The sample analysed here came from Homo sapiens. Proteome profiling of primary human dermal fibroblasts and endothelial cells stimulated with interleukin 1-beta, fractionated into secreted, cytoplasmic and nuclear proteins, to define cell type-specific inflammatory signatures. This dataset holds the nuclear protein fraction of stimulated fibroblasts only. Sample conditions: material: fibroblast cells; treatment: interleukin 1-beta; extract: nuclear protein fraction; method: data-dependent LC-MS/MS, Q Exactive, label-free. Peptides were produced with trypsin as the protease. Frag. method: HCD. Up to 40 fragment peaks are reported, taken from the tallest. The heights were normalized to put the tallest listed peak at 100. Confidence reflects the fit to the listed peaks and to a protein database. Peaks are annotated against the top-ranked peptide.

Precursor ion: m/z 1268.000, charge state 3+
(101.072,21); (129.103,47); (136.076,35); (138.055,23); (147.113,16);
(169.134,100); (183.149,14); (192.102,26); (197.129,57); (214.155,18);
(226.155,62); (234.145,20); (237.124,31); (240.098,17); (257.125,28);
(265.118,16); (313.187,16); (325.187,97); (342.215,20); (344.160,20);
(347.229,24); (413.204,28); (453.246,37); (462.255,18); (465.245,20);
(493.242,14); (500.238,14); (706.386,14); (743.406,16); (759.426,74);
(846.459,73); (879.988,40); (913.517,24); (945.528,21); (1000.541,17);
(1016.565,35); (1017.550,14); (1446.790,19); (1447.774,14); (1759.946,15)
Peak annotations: 101.072 -> immonium Q; 129.103 -> y1-H2O; 136.076 -> immonium Y; 147.113 -> y1; 234.145 -> y2; 237.124 -> a2; 265.118 -> b2; 313.187 -> int VNV; 325.187 -> int PVQ; 344.160 -> b3-H2O; 347.229 -> y3; 413.204 -> int PSLD; 453.246 -> int PVQQ; 462.255 -> y4; 759.426 -> y7; 846.459 -> y8; 879.988 -> y17^2; 945.528 -> y9; 1016.565 -> y10; 1446.790 -> y14; 1759.946 -> y35-H2O^2
First choice: YTPVQQGPVGVNVTYGGDPIPKSPFSVAVSPSLDLSK with an M+1 precursor
How sure: high
PTMs: none | Monoisotopic mass: 3799.9673 Da | Explained intensity: 58% | Protein match: Filamin-A (FLNA, P21333) | Location: 937-973 | Protein's organism: Homo sapiens | Stretches of unproven order: Y1-T2, P3-I20, P21-S23, P24-V27, P31-L33